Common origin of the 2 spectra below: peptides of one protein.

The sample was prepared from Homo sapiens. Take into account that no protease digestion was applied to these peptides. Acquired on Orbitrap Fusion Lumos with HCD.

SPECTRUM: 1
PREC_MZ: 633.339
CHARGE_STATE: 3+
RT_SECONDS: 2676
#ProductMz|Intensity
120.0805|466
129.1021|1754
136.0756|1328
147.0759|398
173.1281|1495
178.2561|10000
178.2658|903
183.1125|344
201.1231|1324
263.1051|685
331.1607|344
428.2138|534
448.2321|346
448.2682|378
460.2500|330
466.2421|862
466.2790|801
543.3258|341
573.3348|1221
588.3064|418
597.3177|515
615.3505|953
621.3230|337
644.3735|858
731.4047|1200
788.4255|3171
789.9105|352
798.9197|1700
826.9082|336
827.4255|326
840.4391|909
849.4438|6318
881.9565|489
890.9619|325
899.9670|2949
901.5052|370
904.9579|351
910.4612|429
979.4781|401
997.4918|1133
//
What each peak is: Imm-Y = 136.0756, a2 = 173.1281, b2-H2O = 183.1125, b2 = 201.1231, y4 = 460.2500, y5 = 573.3348, y6 = 644.3735, y7 = 731.4047, y8 = 788.4255, y15-H2O^2 = 789.9105, y15^2 = 798.9197, y16-H2O^2 = 840.4391, y16^2 = 849.4438, y17-H2O^2 = 890.9619, y17^2 = 899.9670, y9 = 901.5052, b8 = 910.4612, b9-H2O = 979.4781, b9 = 997.4918
Potential peptides:
1) VTTSTRTYSLGSALRPST 99%

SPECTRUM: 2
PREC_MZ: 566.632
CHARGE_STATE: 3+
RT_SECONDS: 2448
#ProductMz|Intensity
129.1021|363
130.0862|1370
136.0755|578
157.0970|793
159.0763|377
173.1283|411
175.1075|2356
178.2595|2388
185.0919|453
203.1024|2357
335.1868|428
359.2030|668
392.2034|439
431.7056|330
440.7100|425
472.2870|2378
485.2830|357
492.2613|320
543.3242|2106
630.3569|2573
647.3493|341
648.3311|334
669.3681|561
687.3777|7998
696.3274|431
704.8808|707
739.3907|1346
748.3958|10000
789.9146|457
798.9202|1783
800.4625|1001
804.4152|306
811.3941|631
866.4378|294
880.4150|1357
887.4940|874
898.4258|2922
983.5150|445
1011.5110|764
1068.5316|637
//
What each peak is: Imm-Y = 136.0755, int. SA = 159.0763, a2 = 175.1075, b2-H2O = 185.0919, b2 = 203.1024, y7-H2O^2 = 335.1868, y3 = 359.2030, b8-H2O^2 = 440.7100, y4 = 472.2870, y5 = 543.3242, y6 = 630.3569, b6 = 648.3311, y7-H2O = 669.3681, y7 = 687.3777, y13^2 = 704.8808, b14-H2O^2 = 739.3907, b14^2 = 748.3958, y15-H2O^2 = 789.9146, y15^2 = 798.9202, y8 = 800.4625, b7 = 811.3941, b8-H2O = 880.4150, y9 = 887.4940, b8 = 898.4258, a9 = 983.5150, b9 = 1011.5110, b10 = 1068.5316
Potential peptides:
1) TTSTRTYSLGSALRPS 99%

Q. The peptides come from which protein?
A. Vimentin (VIM, P08670).

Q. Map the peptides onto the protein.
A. VTTSTRTYSLGSALRPST (31-48), TTSTRTYSLGSALRPS (32-47).

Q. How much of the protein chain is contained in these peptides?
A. 4% coverage, from 18 of 466 residues.